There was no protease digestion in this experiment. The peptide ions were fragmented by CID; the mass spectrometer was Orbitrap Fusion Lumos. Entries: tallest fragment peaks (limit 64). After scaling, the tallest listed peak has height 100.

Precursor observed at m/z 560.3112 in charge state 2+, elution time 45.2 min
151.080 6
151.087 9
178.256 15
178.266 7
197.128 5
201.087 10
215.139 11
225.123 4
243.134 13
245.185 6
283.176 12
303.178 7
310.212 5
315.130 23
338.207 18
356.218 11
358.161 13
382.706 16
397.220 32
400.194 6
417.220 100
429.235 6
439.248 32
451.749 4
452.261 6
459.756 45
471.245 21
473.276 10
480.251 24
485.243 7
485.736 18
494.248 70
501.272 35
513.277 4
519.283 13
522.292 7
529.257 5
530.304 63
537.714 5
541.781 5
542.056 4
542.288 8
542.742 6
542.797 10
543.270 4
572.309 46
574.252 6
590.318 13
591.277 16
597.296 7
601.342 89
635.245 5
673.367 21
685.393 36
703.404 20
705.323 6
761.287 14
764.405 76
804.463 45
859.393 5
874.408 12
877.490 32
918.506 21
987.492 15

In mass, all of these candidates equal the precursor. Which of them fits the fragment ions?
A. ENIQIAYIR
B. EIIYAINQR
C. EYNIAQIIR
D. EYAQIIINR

Option B. Matched b and y fragment ions: 1 for A, 13 for B, 1 for C and 0 for D.

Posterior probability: 99%
Fragment matches: y2 +QR (303.178), y3 +N (417.220), y4 +I (530.304), y5 +A (601.342), y6 +Y (764.405), y6++ (382.706), y7 +I (877.490), y7++ (439.248), b2 +EI (243.134), b3 +I (356.218), b4 +Y (519.283), b5 +A (590.318), b6 +I (703.404), y3-NH3 (400.194), y4-NH3 (513.277), b2-H2O (225.123), b3-H2O (338.207), b4-H2O (501.272), b5-H2O (572.309), b6-H2O (685.393), a2 (215.139)